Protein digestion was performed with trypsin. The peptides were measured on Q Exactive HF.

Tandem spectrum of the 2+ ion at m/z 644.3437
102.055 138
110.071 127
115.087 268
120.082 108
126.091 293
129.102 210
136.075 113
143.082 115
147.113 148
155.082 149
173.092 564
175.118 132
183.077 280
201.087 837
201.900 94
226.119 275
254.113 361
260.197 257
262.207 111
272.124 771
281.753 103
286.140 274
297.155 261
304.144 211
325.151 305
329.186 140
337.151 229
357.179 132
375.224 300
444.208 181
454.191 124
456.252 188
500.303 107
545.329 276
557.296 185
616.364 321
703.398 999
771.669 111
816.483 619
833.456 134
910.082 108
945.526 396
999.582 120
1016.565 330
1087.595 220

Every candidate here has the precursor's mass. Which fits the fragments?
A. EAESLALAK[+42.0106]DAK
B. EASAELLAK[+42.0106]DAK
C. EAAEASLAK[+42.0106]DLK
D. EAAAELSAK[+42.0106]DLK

D, sequence EAAAELSAK[+42.0106]DLK.

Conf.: secure, 99%
Labelled peaks:
102.055	a1
115.087	internal AA-CO
126.091	immonium K(ac)-NH3
129.102	y1-H2O
143.082	internal AA
147.113	y1
173.092	a2
183.077	b2-H2O
201.087	b2
254.113	b3-H2O
260.197	y2
272.124	b3
286.140	internal K[+42.0106]D
325.151	b4-H2O
357.179	internal AK[+42.0106]D
375.224	y3
444.208	internal SAK[+42.0106]D
454.191	b5-H2O
545.329	y4
616.364	y5
703.398	y6
816.483	y7
945.526	y8
1016.565	y9
1087.595	y10